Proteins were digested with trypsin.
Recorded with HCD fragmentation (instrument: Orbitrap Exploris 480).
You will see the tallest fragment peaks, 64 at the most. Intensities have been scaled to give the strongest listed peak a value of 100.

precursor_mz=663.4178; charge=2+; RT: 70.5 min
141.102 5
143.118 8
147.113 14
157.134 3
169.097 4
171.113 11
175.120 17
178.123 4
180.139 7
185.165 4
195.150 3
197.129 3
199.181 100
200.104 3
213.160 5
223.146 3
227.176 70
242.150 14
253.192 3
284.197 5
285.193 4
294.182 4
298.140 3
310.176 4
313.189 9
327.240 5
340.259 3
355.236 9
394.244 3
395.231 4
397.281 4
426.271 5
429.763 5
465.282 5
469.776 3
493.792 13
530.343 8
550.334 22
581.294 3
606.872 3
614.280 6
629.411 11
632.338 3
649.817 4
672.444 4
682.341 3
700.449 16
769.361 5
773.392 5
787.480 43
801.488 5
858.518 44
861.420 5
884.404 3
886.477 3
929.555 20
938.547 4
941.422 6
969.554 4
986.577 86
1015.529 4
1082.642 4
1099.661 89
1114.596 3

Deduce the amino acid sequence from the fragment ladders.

Precursor neutral mass is 1324.821 Da (m/z 663.4178, charge state 2+).

The y series goes from the C-terminus, and its starting value is water plus a proton (19.018):
y1 175.120: +156.102 = R
y ion 530.343: +355.223 = a gap, not read here
y ion 629.411: +99.068 = V
y ion 700.449: +71.038 = A
y ion 787.480: +87.031 = S
y ion 858.518: +71.038 = A
y ion 929.555: +71.037 = A
y ion 986.577: +57.022 = G
y ion 1099.661: +113.084 = L/I
Gap between the last y ion and the whole peptide (MH+): 226.17 = a gap consistent with L/I + L/I

We read the b series from the N-terminus, starting from a proton (1.007):
b2 227.176: +226.169 = a gap consistent with L/I + L/I
b3 340.259: +113.083 = L/I
b4 397.281: +57.022 = G

These singly charged ions give only part of the sequence: {226.169}LGAASAV{355.223}R. Leu and Ile weigh the same, so both are written L.

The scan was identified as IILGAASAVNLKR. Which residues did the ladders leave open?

II weighs 226.168, for the gap of 226.169.
NLK weighs 355.222, for the gap of 355.223.
Calculated mass 1324.819 Da; observed 1324.821 Da.

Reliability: very high, 99%
Ion assignments: internal LG-CO at 143.12 | internal LG at 171.11 | y1 at 175.12 | a2 at 199.18 | internal GAA at 200.10 | b2 at 227.18 | internal LGA at 242.15 | internal ILG at 284.20 | internal LGAA at 313.19 | b3 at 340.26 | internal ILGA at 355.24 | y7(2+) at 394.24 | b4 at 397.28 | y8(2+) at 429.76 | y9(2+) at 465.28 | y10(2+) at 493.79 | y4 at 530.34 | y11(2+) at 550.33 | y12(2+) at 606.87 | y5 at 629.41 | y6 at 700.45 | y7 at 787.48 | y8 at 858.52 | y9 at 929.56 | y10-NH3 at 969.55 | y10 at 986.58 | y11-NH3 at 1082.64 | y11 at 1099.66